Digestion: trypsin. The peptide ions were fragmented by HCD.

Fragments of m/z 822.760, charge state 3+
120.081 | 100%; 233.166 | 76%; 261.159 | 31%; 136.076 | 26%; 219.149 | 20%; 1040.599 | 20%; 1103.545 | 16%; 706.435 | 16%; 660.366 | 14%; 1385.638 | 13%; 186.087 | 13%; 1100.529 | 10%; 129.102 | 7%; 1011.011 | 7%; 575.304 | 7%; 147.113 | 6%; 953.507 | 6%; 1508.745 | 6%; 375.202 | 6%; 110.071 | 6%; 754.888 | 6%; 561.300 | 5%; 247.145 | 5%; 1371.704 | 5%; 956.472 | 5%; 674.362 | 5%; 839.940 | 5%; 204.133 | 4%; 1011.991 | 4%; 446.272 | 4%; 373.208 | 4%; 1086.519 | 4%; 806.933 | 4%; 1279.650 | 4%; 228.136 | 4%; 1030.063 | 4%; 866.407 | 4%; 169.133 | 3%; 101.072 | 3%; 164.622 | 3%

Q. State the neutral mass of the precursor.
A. It comes to 2465.258 Da, via (m/z − 1.00728) × 3.

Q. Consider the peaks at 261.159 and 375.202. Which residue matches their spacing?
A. The interval measures 114.043 and matches asparagine (N), residue mass 114.043.

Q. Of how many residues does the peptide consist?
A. Residues: 23.

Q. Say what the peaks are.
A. 147.113 -> y1+ +K; 204.133 -> y2+ +G; 575.304 -> y5+ +EEL; 674.362 -> y6+ +V; 1040.599 -> y10+; 1371.704 -> y13+ +SEN(+0.98); 1508.745 -> y14+ +H; 754.888 -> y14++; 839.940 -> y16++ +GI; 953.507 -> y18++ +VQ; 1103.545 -> y21++ +NAD; 261.159 -> b2+ +FL; 375.202 -> b3+ +N; 1011.011 -> b19++; 129.102 -> y1-H2O+; 233.166 -> a2+; 186.087 -> int(NA); 228.136 -> int(LN); 101.072 -> imm. Q; 110.071 -> imm. H; 120.081 -> imm. F

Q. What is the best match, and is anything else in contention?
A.
- FLNADVQGIHSEN(+0.98)GPVLVEELGK 99%

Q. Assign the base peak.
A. The peak at m/z 120.081 comes from imm. F, that is, the immonium ion of phenylalanine.

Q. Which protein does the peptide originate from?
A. OTU domain-containing protein 4 (OTUD4, Q01804), residues 300 to 322.